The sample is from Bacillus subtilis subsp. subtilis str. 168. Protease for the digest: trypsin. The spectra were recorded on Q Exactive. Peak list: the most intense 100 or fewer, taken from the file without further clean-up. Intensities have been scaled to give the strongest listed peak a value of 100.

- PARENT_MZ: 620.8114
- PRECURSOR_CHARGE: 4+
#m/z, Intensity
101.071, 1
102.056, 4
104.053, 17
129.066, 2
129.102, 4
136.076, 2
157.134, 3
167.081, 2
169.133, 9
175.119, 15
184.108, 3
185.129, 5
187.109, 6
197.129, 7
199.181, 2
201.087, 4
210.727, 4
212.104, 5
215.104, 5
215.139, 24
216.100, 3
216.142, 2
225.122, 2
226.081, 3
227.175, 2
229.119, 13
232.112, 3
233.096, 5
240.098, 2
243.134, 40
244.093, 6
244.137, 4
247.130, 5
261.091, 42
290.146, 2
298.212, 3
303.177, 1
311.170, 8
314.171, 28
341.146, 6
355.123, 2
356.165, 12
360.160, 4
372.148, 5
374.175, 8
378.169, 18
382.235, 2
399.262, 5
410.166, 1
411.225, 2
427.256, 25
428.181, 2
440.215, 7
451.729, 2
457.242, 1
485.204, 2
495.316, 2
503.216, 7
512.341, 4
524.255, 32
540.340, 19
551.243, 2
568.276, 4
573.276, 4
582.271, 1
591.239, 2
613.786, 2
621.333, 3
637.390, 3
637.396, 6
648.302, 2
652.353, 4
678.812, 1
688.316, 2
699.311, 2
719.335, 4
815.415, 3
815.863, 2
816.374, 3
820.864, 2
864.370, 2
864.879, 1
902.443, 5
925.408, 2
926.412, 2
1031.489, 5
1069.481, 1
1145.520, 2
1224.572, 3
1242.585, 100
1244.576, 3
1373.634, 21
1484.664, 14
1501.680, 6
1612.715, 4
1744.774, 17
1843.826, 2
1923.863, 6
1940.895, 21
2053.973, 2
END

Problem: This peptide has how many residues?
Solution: It has 21 residues.

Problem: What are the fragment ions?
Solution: 175.119 -> y1+ +R, 290.146 -> y2+ +D, 524.255 -> y4+ +PH, 652.353 -> y5+ +K, 815.415 -> y6+ +Y, 902.443 -> y7+ +S, 451.729 -> y7++, 1031.489 -> y8+ +E, 1145.520 -> y9+ +N, 573.276 -> y9++, 1242.585 -> y10+ +P, 1373.634 -> y11+ +M, 1501.680 -> y12+ +Q, 815.863 -> y13++ +E, 1744.774 -> y14+ +N, 1843.826 -> y15+ +V, 1940.895 -> y16+ +P, 2053.973 -> y17+ +L, 243.134 -> b2+ +IE, 314.171 -> b3+ +A, 427.256 -> b4+ +L, 540.340 -> b5+ +L, 637.390 -> b6+ +P, 1224.572 -> y10-H2O+, 678.812 -> y11-NH3++, 1484.664 -> y12-NH3+, 1612.715 -> y13-H2O+, 864.370 -> y14-NH3++, 1923.863 -> y16-NH3+, 225.122 -> b2-H2O+, 215.139 -> a2+, 399.262 -> a4+, 512.341 -> a5+, 157.134 -> internal AL-CO, 169.133 -> internal PV-CO, 184.108 -> internal PN-CO, 185.129 -> internal AL, 197.129 -> internal PV, 199.181 -> internal LL-CO, 201.087 -> internal EA, 212.104 -> internal PN, 216.100 -> internal NE-CO, 226.081 -> internal NE-H2O, 227.175 -> internal LL, 244.093 -> internal NE, 298.212 -> internal ALL, 311.170 -> internal PVN, 341.146 -> internal PNE, 440.215 -> internal PVNE, 568.276 -> internal PVNEQ, 591.239 -> internal PNESY, 699.311 -> internal PVNEQM, 719.335 -> internal PNESYK, 101.071 -> immonium Q, 102.056 -> immonium E, 104.053 -> immonium M, 136.076 -> immonium Y, 216.142 -> a2+ iso1, 244.137 -> b2+ iso1, 864.879 -> y14-NH3++ iso1

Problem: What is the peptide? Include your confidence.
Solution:
1. IEALLPVNEQMPNESYKPHDR - 99%